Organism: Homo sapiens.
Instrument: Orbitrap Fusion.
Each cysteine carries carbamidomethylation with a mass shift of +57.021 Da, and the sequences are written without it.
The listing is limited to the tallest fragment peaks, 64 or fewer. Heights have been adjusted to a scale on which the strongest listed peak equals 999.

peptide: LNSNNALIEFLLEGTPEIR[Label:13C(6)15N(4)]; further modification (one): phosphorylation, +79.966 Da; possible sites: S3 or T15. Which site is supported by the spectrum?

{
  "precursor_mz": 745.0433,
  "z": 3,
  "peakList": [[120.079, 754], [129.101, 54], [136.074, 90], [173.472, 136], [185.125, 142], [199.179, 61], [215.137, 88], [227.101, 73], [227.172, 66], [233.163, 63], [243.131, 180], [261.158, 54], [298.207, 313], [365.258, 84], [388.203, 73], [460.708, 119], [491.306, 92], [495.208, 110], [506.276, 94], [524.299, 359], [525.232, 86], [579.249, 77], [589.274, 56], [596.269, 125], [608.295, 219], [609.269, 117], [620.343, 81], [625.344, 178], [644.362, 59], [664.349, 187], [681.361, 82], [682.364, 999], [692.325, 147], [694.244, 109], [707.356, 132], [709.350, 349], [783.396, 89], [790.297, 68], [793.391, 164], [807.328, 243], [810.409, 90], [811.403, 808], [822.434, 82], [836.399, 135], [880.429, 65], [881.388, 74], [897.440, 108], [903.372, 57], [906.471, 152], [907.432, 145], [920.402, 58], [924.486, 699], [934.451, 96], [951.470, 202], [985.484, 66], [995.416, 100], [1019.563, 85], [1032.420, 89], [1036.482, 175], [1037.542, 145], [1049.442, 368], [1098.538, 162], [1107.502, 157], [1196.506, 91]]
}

The ions y6 at 682.364, y7 at 811.403 and y8 at 924.486 fit S3 and not T15. So it is S3: LNS[Phospho]NNALIEFLLEGTPEIR[Label:13C(6)15N(4)].

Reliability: almost certain
Fragment assignments:
- 185.13: y1
- 298.21: y2
- 524.30: y4
- 625.34: y5
- 682.36: y6
- 811.40: y7
- 924.49: y8
- 694.24: b6
- 807.33: b7
- 920.40: b8
- 1049.44: b9
- 1196.51: b10
- 664.35: y6-H2O
- 793.39: y7-H2O
- 906.47: y8-H2O
- 1019.56: y9-H2O
- 525.23: b5-H3PO4
- 596.27: b6-H3PO4
- 709.35: b7-H3PO4
- 790.30: b7-NH3
- 822.43: b8-H3PO4
- 903.37: b8-NH3
- 951.47: b9-H3PO4
- 1032.42: b9-NH3
- 1098.54: b10-H3PO4
- 199.18: int(LI-CO)
- 215.14: int(IE-CO)
- 227.10: int(PE)
- 227.17: int(LI)
- 233.16: int(FL-CO)
- 243.13: int(IE)
- 261.16: int(FL)
- 120.08: F immonium